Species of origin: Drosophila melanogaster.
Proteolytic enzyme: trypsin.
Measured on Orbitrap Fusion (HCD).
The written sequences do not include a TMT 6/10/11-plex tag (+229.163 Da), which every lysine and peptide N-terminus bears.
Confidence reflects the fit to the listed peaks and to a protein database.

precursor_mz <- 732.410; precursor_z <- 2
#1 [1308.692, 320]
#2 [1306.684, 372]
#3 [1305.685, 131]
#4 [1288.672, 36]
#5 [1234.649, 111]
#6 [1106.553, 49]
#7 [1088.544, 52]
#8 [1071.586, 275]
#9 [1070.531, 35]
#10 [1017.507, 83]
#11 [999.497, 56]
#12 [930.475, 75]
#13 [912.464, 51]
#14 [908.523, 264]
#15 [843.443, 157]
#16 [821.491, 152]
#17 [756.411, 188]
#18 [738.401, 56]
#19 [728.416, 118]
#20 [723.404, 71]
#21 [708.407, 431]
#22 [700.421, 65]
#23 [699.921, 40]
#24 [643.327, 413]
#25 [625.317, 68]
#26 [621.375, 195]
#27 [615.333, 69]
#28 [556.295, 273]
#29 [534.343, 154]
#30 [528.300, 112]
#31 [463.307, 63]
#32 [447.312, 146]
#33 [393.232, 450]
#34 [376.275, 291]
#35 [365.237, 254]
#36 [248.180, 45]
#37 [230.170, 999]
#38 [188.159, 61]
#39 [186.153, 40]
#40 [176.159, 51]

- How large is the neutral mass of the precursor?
  The calculation (m/z − 1.00728) × 2 returns 1462.805 Da.

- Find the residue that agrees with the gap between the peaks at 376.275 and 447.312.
  The gap comes to 71.037. The residue that fits is alanine (A), residue mass 71.037.

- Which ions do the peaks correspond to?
  376.275 y1 +K, 447.312 y2 +A, 534.343 y3 +S, 621.375 y4 +S, 708.407 y5 +S, 821.491 y6 +I, 908.523 y7 +S, 1071.586 y8 +Y, 393.232 b1 +Y, 556.295 b2 +Y, 643.327 b3 +S, 756.411 b4 +I, 843.443 b5 +S, 930.475 b6 +S, 1017.507 b7 +S, 1088.544 b8 +A, 625.317 b3-H2O, 738.401 b4-H2O, 912.464 b6-H2O, 999.497 b7-H2O, 1070.531 b8-H2O, 365.237 a1, 528.300 a2, 615.333 a3, 728.416 a4, 723.404 prec-H2O²⁺, 230.170 tag ion

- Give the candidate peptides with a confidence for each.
  1) YYSISSSAK: high

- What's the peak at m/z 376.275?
  Ion: y1. m/z: 376.275. Corresponds to the last residue (K), charge 1+.

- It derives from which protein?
  NADPH--cytochrome P450 reductase (Cpr, Q27597), residues 459 to 467 (shared; other genes: 2).